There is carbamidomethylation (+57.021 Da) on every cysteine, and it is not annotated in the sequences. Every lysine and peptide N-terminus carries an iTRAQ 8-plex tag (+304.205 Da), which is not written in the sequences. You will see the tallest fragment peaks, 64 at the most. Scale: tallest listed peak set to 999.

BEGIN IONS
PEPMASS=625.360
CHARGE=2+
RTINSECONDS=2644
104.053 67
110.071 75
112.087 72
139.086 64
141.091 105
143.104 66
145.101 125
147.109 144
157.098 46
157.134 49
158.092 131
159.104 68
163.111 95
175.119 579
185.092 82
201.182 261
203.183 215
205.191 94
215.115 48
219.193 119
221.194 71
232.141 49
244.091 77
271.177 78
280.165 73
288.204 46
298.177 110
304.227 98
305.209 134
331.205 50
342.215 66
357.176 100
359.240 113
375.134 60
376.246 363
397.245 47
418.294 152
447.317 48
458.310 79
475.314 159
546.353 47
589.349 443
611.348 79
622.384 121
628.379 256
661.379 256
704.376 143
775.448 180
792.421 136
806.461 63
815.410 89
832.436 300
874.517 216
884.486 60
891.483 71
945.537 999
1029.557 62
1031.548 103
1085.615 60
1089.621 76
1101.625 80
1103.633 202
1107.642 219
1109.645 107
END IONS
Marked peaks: y1 at 175.119; y2 at 288.204; y3 at 359.240; y4 at 458.310; y5 at 589.349; y6 at 704.376; y7 at 832.436; b1 at 418.294; b2 at 546.353; b3 at 661.379; b4 at 792.421; b5 at 891.483; y1-17 at 158.092; y2-17 at 271.177; y3-17 at 342.215; y7-17 at 815.410; int(QDM) at 375.134; Imm-M at 104.053; Imm-R-17 at 112.087
Candidate: IQDMVAIR
Reliability: high
PTMs: only the fixed ones | Monoisotopic mass: 1248.7167 Da | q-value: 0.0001 | Source protein: Ubiquitin protein ligase E3 component n-recognin 4 (UBR4, A0A452FNZ8) | Measured neutral mass: 1248.705 Da

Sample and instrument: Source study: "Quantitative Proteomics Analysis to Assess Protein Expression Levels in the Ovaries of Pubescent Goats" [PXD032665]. Origin (species): Capra hircus. Ovarian proteins extracted, trypsin digested, iTRAQ labelled and pooled; Easy-nLC 1200 C18 nano-LC (60 min gradient) coupled to Orbitrap Exploris 480, nano-ESI positive, data-dependent acquisition with HCD. Recorded for this sample: strain: Anhui white goat; material: ovary; itraq mix: prepubertal and pubertal ovaries. Protease for the digest: trypsin.